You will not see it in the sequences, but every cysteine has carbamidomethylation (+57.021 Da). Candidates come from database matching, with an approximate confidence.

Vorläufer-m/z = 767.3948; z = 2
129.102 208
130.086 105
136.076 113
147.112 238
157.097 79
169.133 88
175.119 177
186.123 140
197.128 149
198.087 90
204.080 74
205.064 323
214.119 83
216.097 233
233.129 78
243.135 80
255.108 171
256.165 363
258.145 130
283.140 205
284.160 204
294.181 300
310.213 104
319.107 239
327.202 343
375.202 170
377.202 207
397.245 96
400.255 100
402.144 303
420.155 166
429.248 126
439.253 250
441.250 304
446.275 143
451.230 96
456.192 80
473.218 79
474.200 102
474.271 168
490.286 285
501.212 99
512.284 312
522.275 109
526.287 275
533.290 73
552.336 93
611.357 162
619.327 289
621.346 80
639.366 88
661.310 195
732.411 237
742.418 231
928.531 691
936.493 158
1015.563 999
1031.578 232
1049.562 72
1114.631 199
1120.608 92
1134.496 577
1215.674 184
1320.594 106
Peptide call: M[+15.9949]GNTVSPVIELTEK (99%)
Formula: C65H112N16O24S
Calculated monoisotopic mass: 1532.7756 Da
Error: -0.4 ppm
Matched intensity: 46%
Backbone bonds with an ion: 10 of 13
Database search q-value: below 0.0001
Measured neutral mass: 1532.775 Da
Order taken from the database: M1-G2, P7-V8, T12-E13
Annotation: 129.102: y1-H2O | 130.086: y1-NH3 | 147.112: y1 | 205.064: b2 | 255.108: b3-CH4SO | 258.145: y2-H2O | 284.160: internal-VSP | 310.213: internal-PVI | 319.107: b3 | 377.202: y3 | 397.245: internal-SPVI | 402.144: b4-H2O | 420.155: b4 | 439.253: internal-PVIE | 490.286: y4 | 501.212: b5-H2O | 552.336: internal-PVIEL | 619.327: y5 | 732.411: y6 | 928.531: y8 | 1015.563: y9 | 1114.631: y10 | 1215.674: y11

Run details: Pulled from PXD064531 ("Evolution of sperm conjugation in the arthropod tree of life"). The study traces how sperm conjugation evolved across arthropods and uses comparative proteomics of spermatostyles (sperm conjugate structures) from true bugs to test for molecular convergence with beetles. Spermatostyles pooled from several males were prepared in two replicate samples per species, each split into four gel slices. Sample details: organism: Cuerna striata; material: spermatostyles (pooled from several males); extract: SDS-PAGE gel slice, in-gel tryptic digest; fraction: gel slice 3. Proteins were subjected to digestion with trypsin. Instrument for these spectra: Orbitrap Fusion Lumos.